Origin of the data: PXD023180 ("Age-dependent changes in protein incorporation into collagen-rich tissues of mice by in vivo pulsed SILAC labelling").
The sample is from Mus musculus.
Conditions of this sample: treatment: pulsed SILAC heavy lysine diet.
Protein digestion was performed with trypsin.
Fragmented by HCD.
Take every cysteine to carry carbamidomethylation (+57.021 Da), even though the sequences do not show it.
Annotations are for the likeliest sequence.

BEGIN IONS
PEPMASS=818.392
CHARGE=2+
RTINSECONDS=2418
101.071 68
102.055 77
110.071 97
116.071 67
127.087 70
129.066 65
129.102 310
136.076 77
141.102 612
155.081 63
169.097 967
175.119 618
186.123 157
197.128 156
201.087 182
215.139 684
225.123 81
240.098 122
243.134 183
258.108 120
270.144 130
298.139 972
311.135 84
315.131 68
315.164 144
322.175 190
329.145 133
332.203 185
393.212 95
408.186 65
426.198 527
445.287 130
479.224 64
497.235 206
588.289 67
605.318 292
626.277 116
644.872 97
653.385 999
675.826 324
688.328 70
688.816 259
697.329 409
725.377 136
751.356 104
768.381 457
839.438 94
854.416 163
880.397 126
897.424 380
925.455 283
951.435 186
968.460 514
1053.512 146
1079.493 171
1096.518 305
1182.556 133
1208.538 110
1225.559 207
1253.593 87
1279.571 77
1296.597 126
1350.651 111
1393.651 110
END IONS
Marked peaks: y1 = 175.119; y2 = 332.203; y3 = 445.287; y4 = 605.318; y5 = 768.381; y6 = 897.424; y7 = 968.460; y8 = 1096.518; y9 = 1225.559; y10 = 1296.597; y11 = 1393.651; y11^2 = 697.329; b2 = 243.134; y4-NH3 = 588.289; y5-NH3 = 751.356; y6-NH3 = 880.397; y7-NH3 = 951.435; y8-NH3 = 1079.493; y9-NH3 = 1208.538; y10-NH3 = 1279.571; y11-H2O^2 = 688.328; y11-NH3^2 = 688.816; b2-H2O = 225.123; b3-H2O = 322.175; b4-H2O = 393.212; a1 = 102.055; a2 = 215.139; internal PA-CO = 141.102; internal PA = 169.097; internal AE = 201.087; internal EQ-H2O = 240.098; internal EQ = 258.108; internal PAE = 298.139; internal AEQ-H2O = 311.135; internal AEQ = 329.145; internal PAEQ = 426.198; internal PAEQA = 497.235; internal PAEQAE = 626.277; Imm-Q = 101.071; Imm-Y = 136.076
Peptide: ELPAEQAEYCIR[Deamidated]R
Estimated probability: 0.90
Not ruled out: nothing close
Modified residues: citrullination on R12; Formula: C69H110N20O24S; Share of listed intensity explained: 72%; Taxon: Mus musculus; Neutral mass: 1634.769 Da